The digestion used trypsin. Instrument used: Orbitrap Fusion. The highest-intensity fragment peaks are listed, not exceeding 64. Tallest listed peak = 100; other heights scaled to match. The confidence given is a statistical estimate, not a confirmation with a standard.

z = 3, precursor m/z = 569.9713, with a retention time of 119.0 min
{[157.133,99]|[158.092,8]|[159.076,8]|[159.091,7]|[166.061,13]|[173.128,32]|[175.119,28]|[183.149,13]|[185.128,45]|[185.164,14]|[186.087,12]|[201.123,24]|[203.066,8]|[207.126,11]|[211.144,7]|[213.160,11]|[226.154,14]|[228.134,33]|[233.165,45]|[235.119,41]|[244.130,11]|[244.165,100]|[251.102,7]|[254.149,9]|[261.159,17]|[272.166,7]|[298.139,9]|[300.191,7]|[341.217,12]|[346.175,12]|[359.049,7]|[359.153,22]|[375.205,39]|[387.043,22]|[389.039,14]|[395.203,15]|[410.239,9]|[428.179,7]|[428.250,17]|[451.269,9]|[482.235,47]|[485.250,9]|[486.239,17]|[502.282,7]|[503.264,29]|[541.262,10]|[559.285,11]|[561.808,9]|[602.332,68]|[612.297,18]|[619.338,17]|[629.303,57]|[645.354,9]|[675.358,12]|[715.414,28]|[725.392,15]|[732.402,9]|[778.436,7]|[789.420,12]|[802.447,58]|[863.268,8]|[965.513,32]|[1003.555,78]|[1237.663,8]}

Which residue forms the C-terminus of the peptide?
K, lysine.

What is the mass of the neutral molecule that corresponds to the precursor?
Neutral mass: 1706.892 Da; formula: (m/z − 1.00728) × 3.

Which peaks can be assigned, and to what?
{"y2 +PK": 244.165, "y3 +M": 375.205, "y4 +Q": 503.264, "y5 +V": 602.332, "y6 +I": 715.414, "y7 +S": 802.447, "y8 +Y": 965.513, "b2 +AL": 185.128, "b5 +SGV": 428.250, "y2-H2O": 226.154, "y4-H2O": 485.250, "y4-NH3": 486.239, "b3-H2O": 254.149, "b5-H2O": 410.239, "b7-H2O": 612.297, "a2": 157.133, "LS-CO internal": 173.128, "IV-CO internal": 185.164, "LS internal": 201.123, "DS internal": 203.066, "IV internal": 213.160, "VQ internal": 228.134, "SGV internal": 244.130, "YS internal": 251.102, "SIV internal": 300.191, "IVQ internal": 341.217, "SGVD internal": 359.153}

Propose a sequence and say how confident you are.
#1 ALSGVDSLYSIVQMPK: 99%